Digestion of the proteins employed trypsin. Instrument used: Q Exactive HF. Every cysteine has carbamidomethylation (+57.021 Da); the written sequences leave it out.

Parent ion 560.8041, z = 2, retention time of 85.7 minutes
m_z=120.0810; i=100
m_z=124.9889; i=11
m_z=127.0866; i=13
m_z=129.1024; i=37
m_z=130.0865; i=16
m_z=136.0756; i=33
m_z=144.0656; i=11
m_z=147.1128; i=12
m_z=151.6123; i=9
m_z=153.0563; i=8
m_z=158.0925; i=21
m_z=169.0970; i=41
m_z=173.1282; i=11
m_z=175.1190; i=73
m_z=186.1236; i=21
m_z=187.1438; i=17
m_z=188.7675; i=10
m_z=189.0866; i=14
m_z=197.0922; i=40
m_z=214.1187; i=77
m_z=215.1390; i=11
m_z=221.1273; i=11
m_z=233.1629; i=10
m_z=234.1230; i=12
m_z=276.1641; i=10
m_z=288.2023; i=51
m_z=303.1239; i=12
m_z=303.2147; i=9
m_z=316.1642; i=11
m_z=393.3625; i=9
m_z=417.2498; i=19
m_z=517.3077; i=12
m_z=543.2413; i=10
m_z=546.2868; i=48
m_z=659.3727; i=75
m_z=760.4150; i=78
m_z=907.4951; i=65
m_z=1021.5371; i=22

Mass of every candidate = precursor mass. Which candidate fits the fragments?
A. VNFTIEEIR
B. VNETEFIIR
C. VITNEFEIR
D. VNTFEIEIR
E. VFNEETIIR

VNFTIEEIR, choice A. b and y ion matches: 9 for A, 5 for B, 4 for C, 7 for D and 4 for E.

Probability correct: 0.99
Annotated peaks: 120.08 = F immonium, 158.09 = y1-NH3, 175.12 = y1, 186.12 = a2, 187.14 = internal TI-CO, 197.09 = b2-NH3, 214.12 = b2, 215.14 = internal TI, 288.20 = y2, 417.25 = y3, 546.29 = y4, 659.37 = y5, 760.42 = y6, 907.50 = y7, 1021.54 = y8